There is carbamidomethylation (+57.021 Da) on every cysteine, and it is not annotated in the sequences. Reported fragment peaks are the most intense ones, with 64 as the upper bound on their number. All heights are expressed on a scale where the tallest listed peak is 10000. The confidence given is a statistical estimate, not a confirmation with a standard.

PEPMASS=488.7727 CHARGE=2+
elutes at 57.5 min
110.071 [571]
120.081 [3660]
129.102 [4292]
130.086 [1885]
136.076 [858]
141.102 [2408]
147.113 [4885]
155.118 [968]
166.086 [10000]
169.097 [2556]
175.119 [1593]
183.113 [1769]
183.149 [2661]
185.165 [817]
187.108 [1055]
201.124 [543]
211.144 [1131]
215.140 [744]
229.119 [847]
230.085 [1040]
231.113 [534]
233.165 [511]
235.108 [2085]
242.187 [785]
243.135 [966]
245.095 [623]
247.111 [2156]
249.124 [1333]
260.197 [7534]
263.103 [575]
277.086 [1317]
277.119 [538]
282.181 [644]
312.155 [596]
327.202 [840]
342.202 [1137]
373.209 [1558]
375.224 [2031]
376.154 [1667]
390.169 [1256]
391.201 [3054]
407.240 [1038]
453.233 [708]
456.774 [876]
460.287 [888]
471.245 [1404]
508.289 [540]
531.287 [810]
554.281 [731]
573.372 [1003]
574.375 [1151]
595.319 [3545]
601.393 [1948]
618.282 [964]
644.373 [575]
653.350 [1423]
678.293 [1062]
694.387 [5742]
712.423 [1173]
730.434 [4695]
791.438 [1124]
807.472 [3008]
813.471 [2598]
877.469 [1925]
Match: VM(+15.99)ELLDLK (99%)
Modifications: oxidation on M2
Molecular formula: C43H77N9O14S
Theoretical neutral mass: 975.5311 Da
Precursor error: -0.2 ppm
Bond coverage: 6 of 7
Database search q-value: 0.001
Observed mass: 975.531 Da
Explained peaks: y2 260.197, y1 147.113, y6 730.434, y1-H2O 129.102, y7-CH4SO 813.471, b2 247.111, y3 375.224, y5 601.393, y7 877.469, y1-NH3 130.086, b2-CH4SO 183.113, b3 376.154, b6-CH4SO 653.350, internal ELLD 471.245, internal M(+15.99)EL 390.169, y6-H2O 712.423, internal LLD 342.202, prec-CH4SO 2+ 456.774, y2-H2O 242.187, b3-CH4SO 312.155

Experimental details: The proteins had been digested by trypsin. Acquisition: HCD on Orbitrap Exploris 480.